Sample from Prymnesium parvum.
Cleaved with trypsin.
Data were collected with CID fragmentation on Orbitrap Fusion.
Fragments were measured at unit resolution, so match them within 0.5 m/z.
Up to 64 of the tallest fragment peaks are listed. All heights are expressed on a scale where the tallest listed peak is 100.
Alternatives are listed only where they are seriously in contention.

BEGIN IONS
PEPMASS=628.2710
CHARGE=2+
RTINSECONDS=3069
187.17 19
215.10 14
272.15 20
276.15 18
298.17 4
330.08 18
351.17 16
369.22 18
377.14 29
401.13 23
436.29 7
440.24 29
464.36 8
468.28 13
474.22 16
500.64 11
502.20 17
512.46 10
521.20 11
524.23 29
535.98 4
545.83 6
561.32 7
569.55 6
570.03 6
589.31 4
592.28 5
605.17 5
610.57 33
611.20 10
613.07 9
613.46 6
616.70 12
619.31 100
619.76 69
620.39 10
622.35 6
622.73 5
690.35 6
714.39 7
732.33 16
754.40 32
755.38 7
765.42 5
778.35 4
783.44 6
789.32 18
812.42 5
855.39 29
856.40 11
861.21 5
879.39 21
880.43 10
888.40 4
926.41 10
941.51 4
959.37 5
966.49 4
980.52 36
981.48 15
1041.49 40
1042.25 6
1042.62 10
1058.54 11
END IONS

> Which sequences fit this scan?
DVDATETFSDR, 99%

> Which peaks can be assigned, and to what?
[(619.31, "p-H2O++"), (1041.49, "y9"), (754.40, "y6"), (855.39, "y7"), (377.14, "y3"), (524.23, "y4"), (401.13, "b4"), (879.39, "b8"), (272.15, "y2-H2O"), (187.17, "a2"), (330.08, "b3"), (502.20, "b5"), (474.22, "a5"), (732.33, "b7"), (215.10, "b2"), (521.20, "y9++"), (856.40, "y7 M+1"), (926.41, "y8"), (880.43, "b8 M+1"), (755.38, "y6 M+1"), (714.39, "b7-H2O"), (966.49, "b9")]

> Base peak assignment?
You are looking at p-H2O++ at m/z 619.31, which corresponds to the whole peptide after loss of water.

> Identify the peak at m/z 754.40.
That's y6 at m/z 754.40, in other words the last 6 residues (ETFSDR), charge 1+.